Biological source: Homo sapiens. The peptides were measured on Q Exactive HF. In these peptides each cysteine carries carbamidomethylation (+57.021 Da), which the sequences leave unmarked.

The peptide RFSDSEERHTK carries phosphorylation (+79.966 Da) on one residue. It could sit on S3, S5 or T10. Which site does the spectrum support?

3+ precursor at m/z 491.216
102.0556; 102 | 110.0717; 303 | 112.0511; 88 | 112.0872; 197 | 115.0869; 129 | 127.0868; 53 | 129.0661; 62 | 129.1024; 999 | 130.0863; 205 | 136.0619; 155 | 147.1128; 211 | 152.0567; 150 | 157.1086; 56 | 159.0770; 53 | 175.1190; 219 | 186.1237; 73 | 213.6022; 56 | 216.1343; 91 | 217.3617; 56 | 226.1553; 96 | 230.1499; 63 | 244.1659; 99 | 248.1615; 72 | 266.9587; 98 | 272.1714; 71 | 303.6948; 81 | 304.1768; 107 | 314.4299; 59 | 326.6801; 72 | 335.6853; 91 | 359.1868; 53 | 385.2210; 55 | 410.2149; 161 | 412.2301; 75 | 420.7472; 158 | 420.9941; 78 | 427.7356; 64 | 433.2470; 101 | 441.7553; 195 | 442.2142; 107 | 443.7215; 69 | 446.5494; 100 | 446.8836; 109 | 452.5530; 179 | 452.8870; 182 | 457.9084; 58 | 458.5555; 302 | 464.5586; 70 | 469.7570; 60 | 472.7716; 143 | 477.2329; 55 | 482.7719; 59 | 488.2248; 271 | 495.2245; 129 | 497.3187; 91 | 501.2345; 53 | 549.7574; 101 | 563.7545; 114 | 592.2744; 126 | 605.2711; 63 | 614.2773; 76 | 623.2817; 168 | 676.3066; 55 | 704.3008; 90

The answer is S3, corresponding to RFS[+79.9663]DSEERHTK. y7²⁺ at 443.7215 and y8²⁺ at 501.2345 will fit S3 but will not fit S5. The ions y2 at 248.1615, y5²⁺ at 335.6853 and y7²⁺ at 443.7215 fit S3 and not T10.

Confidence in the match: 98%
Peak assignments:
  102.0556 E immonium
  110.0717 H immonium
  112.0872 R-NH3 immonium
  129.1024 y1-H2O
  130.0863 y1-NH3
  147.1128 y1
  230.1499 y2-H2O
  248.1615 y2
  304.1768 b2
  326.6801 y5-H2O²⁺
  335.6853 y5²⁺
  385.2210 y3
  443.7215 y7²⁺
  458.5555 p-H3PO4³⁺
  488.2248 b4-H3PO4
  495.2245 b8-H3PO4²⁺
  501.2345 y8²⁺
  563.7545 b9-H3PO4²⁺
  614.2773 b10-H3PO4²⁺
  704.3008 b6-H3PO4